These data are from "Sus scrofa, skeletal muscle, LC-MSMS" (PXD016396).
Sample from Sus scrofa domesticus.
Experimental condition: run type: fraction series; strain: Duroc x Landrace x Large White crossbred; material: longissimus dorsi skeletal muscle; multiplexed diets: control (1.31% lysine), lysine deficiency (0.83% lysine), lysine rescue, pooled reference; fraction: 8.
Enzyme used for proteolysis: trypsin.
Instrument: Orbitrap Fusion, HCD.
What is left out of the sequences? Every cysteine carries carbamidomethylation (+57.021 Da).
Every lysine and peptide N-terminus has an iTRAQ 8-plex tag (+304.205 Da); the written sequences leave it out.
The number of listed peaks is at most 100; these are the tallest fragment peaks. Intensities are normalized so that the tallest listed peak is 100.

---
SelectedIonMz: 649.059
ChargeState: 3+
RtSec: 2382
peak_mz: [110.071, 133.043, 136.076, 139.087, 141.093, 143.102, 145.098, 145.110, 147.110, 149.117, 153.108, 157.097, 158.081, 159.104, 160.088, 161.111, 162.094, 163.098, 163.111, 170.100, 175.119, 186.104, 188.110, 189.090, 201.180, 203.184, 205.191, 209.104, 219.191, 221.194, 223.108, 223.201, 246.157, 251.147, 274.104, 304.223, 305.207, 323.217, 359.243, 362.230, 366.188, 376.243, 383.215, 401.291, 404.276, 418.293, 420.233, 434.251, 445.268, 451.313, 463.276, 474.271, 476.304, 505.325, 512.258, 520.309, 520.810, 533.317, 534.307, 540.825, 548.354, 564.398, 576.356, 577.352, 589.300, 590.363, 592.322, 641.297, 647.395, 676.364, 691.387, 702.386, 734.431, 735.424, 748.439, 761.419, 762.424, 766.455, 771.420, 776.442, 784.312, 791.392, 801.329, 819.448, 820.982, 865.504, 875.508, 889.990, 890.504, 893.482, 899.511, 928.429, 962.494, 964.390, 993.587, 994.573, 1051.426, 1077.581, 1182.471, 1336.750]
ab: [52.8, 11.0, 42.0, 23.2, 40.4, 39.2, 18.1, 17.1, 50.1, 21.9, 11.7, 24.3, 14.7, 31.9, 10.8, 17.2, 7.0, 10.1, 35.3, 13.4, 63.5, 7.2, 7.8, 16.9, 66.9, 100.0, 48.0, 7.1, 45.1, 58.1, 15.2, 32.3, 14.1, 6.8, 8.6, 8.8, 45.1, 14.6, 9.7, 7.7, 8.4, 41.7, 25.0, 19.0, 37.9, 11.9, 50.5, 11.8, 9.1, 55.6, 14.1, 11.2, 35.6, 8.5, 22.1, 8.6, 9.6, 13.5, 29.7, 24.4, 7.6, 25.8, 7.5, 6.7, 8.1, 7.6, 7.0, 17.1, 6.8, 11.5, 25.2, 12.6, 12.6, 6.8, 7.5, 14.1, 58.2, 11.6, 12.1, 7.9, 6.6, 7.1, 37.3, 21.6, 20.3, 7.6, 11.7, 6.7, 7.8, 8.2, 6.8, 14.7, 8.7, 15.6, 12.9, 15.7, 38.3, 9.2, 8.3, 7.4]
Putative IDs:
* VKDEVSDLK, probability 90%
Modifications: only the fixed ones; Formula: C65[13C]21H149N20[15N]3O26; Calculated mass: 1944.1660 Da; Bonds covered: 6 of 8; Precursor neutral mass: 1944.155 Da
Explained peaks: y1 (451.31), y2 (564.40), y4 (766.46), y6 (994.57), b1 (404.28), b3++ (476.30), b4++ (540.83), b5++ (590.36), b7++ (691.39), y4-H2O (748.44)